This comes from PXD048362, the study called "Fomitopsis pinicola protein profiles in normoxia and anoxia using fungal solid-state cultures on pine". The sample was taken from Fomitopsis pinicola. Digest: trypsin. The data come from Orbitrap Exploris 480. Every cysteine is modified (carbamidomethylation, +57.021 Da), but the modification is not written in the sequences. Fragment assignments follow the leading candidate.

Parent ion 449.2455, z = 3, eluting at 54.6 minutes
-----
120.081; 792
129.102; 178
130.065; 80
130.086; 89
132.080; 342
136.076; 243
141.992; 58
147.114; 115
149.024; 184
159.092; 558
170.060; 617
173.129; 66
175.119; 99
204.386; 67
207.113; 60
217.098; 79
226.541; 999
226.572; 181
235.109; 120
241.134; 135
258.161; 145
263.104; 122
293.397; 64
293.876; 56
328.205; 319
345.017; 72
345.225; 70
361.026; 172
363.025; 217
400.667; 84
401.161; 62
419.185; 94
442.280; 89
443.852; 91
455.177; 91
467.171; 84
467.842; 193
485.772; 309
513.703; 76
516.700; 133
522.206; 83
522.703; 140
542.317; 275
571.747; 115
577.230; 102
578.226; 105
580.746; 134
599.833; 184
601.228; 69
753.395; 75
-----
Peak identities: immonium F at 120.081; y1 at 175.119; a2 at 235.109; b2 at 263.104; y6^2 at 328.205; y3 at 345.225; y4 at 442.280; y9^2 at 485.772; y10^2 at 542.317; y11^2 at 599.833; y7-NH3 at 753.395
Top candidate: FDITVDGRPLGR [confident, 99%]
Modified residues: none; Formula: C59H96N18O18; Theoretical neutral mass: 1344.7150 Da; Share of listed intensity explained: 28%; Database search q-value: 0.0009; Protein: Peptidyl-prolyl cis-trans isomerase (FOMPIDRAFT_1025379, S8DTA1); Peptide ends: one end was not made by the enzyme